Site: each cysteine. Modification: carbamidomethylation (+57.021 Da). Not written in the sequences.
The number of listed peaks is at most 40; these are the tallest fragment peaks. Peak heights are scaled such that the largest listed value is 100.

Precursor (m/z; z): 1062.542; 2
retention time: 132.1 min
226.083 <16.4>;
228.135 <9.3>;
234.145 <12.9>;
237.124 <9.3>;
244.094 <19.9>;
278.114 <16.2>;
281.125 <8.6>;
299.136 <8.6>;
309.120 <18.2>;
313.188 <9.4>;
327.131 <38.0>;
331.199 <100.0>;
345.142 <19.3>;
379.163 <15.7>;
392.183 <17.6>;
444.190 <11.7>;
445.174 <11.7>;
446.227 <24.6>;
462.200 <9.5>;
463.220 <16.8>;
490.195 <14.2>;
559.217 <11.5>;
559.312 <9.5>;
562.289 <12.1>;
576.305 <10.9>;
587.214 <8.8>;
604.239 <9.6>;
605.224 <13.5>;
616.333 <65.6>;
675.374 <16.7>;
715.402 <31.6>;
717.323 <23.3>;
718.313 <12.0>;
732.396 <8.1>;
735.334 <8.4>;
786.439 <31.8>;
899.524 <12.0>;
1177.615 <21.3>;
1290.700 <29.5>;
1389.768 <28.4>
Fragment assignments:
  234.145 y2 +SK
  331.199 y3 +P
  446.227 y4 +D
  559.312 y5 +L
  616.333 y6 +G
  715.402 y7 +V
  786.439 y8 +A
  899.524 y9 +L
  1177.615 y11 +DY
  1290.700 y12 +L
  1389.768 y13 +V
  244.094 b2 +EN
  345.142 b3 +T
  735.334 b6 +YNI
  313.188 y3-H2O
  226.083 b2-H2O
  327.131 b3-H2O
  490.195 b4-H2O
  604.239 b5-H2O
  605.224 b5-NH3
  717.323 b6-H2O
  718.313 b6-NH3
  228.135 internal-NI
  278.114 internal-YN
  379.163 internal-NTY
  392.183 internal-LDY
  463.220 internal-DYLA
Leading candidate: ENTYNIVLDYLAVGLDPSK
How sure: high
Molecular formula: C96H150N22O32 | Share of listed intensity explained: 81% | Cleavages seen: 13 of 18 | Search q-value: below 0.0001 | Protein match: Tryptophan--tRNA ligase (trpS, Q8RGA3) | Residues: 56-74 | Organism: Fusobacterium nucleatum | Measured neutral mass: 2123.069 Da

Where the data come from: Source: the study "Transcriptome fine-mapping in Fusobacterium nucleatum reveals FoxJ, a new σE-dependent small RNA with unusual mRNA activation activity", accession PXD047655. The origin of the sample is Fusobacterium nucleatum subsp. nucleatum ATCC 23726. Sample details: strain: ATCC 23726; material: cells; genome: NZ_CP028109.1. Proteolytic enzyme: trypsin. MS2 spectra: HCD, acquired on Orbitrap Fusion.